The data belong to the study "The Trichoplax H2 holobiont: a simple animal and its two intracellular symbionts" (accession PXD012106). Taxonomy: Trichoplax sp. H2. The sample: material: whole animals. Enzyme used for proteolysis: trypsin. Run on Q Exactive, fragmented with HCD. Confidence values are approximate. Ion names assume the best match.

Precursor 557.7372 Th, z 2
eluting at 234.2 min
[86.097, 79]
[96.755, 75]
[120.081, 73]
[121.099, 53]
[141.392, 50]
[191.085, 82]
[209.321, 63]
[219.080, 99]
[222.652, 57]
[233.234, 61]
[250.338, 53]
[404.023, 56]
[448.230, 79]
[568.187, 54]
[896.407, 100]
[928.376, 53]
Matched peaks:
* 86.097 = immonium L/I
* 191.085 = a2
* 219.080 = b2
* 448.230 = y3
* 896.407 = y7
Rank 1: M(+15.99)AM(+15.99)SDVLC(+57.02)R (good, 90%)
Chemical formula: C42H75N13O16S3
Calculated monoisotopic mass: 1113.4617 Da
Precursor mass error: -1.6 ppm
Source protein: Cytosol aminopeptidase domain-containing protein (TRIADDRAFT_28416, B3S3I1)
Position in protein: 280-288